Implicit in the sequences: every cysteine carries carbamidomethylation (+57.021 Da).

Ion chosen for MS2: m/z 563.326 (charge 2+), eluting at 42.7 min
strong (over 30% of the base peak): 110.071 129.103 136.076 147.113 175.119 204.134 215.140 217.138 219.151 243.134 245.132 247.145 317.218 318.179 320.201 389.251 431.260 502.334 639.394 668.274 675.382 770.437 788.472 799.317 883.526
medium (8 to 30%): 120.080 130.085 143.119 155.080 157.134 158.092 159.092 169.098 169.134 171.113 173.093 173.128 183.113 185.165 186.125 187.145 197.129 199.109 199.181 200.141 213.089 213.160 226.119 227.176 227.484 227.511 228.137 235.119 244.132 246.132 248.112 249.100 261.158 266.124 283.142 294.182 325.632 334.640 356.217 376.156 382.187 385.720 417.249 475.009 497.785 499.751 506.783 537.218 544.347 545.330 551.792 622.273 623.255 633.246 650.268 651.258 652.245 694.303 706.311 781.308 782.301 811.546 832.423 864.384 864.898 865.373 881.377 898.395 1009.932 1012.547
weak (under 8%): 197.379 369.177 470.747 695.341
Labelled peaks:
175.119: y1
389.251: y3
502.334: y4
639.394: y5
320.201: y5 2+
770.437: y6
385.720: y6 2+
883.526: y7
506.783: y8 2+
243.134: b2
356.217: b3
158.092: y1-NH3
497.785: y8-H2O 2+
215.140: a2
110.071: imm H
Ranked matches:
* LELMHILTR, probability 99%
Formula: C50H88N14O13S
Calculated mass: 1124.6376 Da
Bonds covered: 7 of 8
Stretches of unproven order: L7-T8
Probable second peptide in the scan: QHSNSNMVIMLIGNK [z=3] - y1 147.113, y2 261.158, b2 266.124, y3 318.179, y4 431.260, y5 544.347, b6 668.274, y6 675.382, y7 788.472, b7 799.317

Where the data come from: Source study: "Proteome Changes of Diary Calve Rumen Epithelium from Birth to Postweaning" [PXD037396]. Organism(s): Bos taurus. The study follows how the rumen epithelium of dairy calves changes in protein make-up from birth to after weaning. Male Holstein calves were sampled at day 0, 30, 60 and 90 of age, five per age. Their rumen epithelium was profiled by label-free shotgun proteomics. The sample: strain: Holstein; material: rumen epithelium. For digestion, trypsin was used. These are HCD spectra acquired on Q Exactive HF.